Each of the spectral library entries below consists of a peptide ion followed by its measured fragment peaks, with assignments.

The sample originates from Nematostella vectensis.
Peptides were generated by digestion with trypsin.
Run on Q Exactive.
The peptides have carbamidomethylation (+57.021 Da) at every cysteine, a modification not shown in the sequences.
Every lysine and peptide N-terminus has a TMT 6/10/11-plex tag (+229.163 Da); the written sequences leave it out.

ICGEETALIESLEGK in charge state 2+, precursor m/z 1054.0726
175.155/4.21
176.159/11.79
188.159/8.94
230.169/100.00 tag ion
315.258/21.79 a1
343.253/30.69 b1
376.274/22.07 y1
433.296/47.85 y2
503.283/13.40 b2
560.305/4.99 b3
562.337/19.08 y3
661.351/8.02 a4
675.419/6.76 y4
689.346/13.64 b4
762.452/20.15 y5
790.394/4.09 a5
818.387/15.32 b5
873.483/4.18 y6-H2O
891.500/17.33 y6
919.435/15.00 b6
972.462/5.42 b7-H2O
990.471/22.53 b7
1004.580/11.27 y7
1032.557/5.76
1103.556/21.56 b8
1117.660/7.43 y8
1188.704/5.28 y9
1216.641/10.17 b9
1289.739/5.13 y10
1345.681/8.75 b10
1433.720/6.34
1605.852/6.21
1675.841/10.11
1764.878/4.45 y14
1765.882/13.99
1878.964/6.48
1932.984/4.79
1950.002/11.42
1951.002/33.91
2090.122/20.90
Confidence: 99%

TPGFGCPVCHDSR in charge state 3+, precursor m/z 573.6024
101.071/5.92
110.071/15.93 immonium H
116.016/12.41
120.080/85.69 immonium F
133.042/86.82 immonium C(cam)
169.133/45.78 internal PV-CO
175.118/18.92 y1
176.159/10.32
197.127/11.26 internal PV
230.169/26.51 tag ion
253.092/6.98 internal HD
262.150/100.00 y2
287.190/7.24
298.095/14.38 internal CH
303.221/12.02 a1
357.158/8.33 internal CPV
376.196/6.65
377.176/13.51 y3
413.122/10.22 internal CHD
485.290/74.71 b3
491.205/5.71
514.234/28.30 y4
551.849/5.48
604.363/17.70 a4
609.242/8.40 y10-NH3 2+
632.358/48.56 b4
657.238/6.63 y5-NH3
661.425/53.96
674.264/75.34 y5
689.378/75.93 b5
706.406/6.96
758.400/14.39
773.332/24.43 y6
821.414/21.92 a6
849.408/32.79 b6
853.358/6.86 y7-NH3
870.385/87.60 y7
988.560/5.50
1081.552/10.39
1145.687/33.59
Confidence: 99%